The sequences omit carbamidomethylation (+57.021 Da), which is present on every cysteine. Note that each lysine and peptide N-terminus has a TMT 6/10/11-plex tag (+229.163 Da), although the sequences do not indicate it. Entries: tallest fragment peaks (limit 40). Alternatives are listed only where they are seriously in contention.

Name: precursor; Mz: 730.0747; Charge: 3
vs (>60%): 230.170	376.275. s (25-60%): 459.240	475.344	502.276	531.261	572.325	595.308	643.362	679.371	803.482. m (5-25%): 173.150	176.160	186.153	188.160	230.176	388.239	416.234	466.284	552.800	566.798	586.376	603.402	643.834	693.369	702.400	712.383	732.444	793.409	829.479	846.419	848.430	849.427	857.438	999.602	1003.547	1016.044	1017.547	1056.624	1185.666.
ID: GEDKDEGPVAEQVK (99%)
Modifications: only the fixed ones; Theoretical neutral mass: 2187.1992 Da; Bonds covered: 11 of 13; Protein: Ataxin-2-like protein (ATXN2L, Q8WWM7); Order taken from the database: G1-E2, K4-D5
Fragment ions: whole tag at 230.170 | y(1) at 376.275 | b(5)^2 at 502.276 | b(3) at 531.261 | b(7)^2 at 595.308 | y(2) at 475.344 | y(5) at 803.482 | b(9)^2 at 693.369 | b(6)^2 at 566.798 | y(3) at 603.402 | b(8)^2 at 643.834 | y(4) at 732.444 | b(11)^2 at 793.409 | b(5) at 1003.547 | y(8) at 1056.624 | b(12)^2 at 857.438 | y(3)-NH3 at 586.376 | y(9) at 1185.666 | b(2) at 416.234 | y(11)^2 at 829.479 | y(7) at 999.602 | a(2) at 388.239 | b(12)-H2O^2 at 848.430

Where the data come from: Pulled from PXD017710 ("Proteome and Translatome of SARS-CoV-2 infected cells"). Species: Homo sapiens. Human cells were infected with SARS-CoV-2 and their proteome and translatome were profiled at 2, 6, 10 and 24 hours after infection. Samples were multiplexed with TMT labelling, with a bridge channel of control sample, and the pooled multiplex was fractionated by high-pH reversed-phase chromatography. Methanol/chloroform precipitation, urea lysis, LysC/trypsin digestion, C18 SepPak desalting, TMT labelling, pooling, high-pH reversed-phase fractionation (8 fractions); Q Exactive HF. Experimental condition: run type: fraction series; material: cells; fraction: 2. Protease: trypsin. Note that the data were acquired on Q Exactive HF with HCD fragmentation.